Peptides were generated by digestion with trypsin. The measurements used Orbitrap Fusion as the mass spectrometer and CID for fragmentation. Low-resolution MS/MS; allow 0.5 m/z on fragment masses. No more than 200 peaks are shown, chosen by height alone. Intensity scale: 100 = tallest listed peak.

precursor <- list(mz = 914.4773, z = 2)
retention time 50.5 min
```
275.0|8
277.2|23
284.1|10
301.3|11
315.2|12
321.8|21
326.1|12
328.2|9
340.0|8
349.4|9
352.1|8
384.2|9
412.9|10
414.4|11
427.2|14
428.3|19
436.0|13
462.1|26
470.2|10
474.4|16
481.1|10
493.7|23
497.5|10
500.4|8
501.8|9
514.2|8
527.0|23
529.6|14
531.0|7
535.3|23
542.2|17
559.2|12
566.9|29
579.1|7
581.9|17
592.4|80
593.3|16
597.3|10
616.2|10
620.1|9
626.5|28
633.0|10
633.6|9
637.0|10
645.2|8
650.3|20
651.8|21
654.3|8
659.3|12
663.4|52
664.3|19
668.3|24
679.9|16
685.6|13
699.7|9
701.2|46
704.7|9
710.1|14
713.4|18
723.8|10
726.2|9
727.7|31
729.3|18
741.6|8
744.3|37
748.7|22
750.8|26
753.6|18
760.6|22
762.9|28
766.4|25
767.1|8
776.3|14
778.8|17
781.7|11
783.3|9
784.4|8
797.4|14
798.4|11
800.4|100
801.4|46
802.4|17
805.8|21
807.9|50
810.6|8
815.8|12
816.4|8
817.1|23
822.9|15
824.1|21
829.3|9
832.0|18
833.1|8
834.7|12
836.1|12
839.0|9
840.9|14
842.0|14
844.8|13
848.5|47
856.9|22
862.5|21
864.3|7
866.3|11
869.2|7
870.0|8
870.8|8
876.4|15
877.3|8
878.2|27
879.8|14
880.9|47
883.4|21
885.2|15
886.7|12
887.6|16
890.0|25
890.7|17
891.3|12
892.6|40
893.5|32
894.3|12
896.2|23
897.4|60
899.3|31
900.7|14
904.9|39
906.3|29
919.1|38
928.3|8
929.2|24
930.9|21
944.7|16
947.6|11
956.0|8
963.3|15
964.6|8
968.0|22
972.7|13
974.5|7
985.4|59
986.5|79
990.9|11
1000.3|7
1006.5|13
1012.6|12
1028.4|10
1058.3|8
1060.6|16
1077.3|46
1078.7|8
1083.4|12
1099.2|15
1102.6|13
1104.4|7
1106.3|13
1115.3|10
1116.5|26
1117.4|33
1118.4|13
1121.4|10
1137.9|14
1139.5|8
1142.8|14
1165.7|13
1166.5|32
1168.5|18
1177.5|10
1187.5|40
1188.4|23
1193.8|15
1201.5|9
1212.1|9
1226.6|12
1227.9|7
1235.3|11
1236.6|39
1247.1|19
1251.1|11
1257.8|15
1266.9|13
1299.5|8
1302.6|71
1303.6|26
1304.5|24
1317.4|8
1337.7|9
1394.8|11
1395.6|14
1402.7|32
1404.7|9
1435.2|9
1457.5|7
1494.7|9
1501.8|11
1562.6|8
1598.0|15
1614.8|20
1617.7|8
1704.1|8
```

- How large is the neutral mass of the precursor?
  1826.940 Da, obtained as 2 × (m/z − 1.00728).

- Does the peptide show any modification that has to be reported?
  Yes. Modification entry: carbamidomethylation on C16.

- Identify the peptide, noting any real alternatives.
  TLIVVDAMGQHAGTVC[+57.0215]R (0.99)

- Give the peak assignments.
  535.3: y4; 592.4: y5 +G; 663.4: y6 +A; 800.4: y7 +H; 985.4: y9 +GQ; 1116.5: y10 +M; 1187.5: y11 +A; 1302.6: y12 +D; 701.2: y13^2 +V; 807.9: y15^2 +IV; 328.2: b3 +TLI; 427.2: b4 +V; 1165.7: b11; 1236.6: b12 +A; 593.3: y5 13C; 664.3: y6 13C; 801.4: y7 13C; 1188.4: y11 13C; 1303.6: y12 13C